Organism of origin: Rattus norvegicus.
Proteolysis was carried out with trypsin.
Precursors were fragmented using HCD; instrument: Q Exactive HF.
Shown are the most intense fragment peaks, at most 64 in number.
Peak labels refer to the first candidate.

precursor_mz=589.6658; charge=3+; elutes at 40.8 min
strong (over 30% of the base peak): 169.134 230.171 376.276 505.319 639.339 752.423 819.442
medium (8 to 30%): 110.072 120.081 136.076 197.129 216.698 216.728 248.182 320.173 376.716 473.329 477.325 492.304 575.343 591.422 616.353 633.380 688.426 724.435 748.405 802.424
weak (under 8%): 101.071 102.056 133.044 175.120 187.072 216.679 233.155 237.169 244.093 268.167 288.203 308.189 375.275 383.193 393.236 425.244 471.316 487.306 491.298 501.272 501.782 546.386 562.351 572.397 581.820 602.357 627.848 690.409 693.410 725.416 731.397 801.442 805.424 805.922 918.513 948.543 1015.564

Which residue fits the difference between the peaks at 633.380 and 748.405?
The observed gap, 115.025, agrees with the residue mass of aspartate (D), 115.027.

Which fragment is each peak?
101.071 immonium Q
102.056 immonium E
136.076 immonium Y
169.134 internal PV-CO
187.072 internal AD
197.129 internal PV
230.171 cleaved tag
244.093 internal DQ
268.167 internal PVA
308.189 y3-H2O++
376.276 y1
383.193 internal PVAD
393.236 b1
487.306 y2-H2O
492.304 b2
505.319 y2
575.343 b3-CH4SO
616.353 y3-NH3
633.380 y3
639.339 b3
688.426 b4-CH4SO
748.405 y4
752.423 b4
802.424 y5-NH3
819.442 y5
918.513 y6
948.543 b6
1015.564 y7

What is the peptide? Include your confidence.
[+229.1629]-YVM[+15.9949]LPVADQEK[+229.1629]
Conf.: very strong

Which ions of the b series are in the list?
b1, b2, b3, b4 and b6.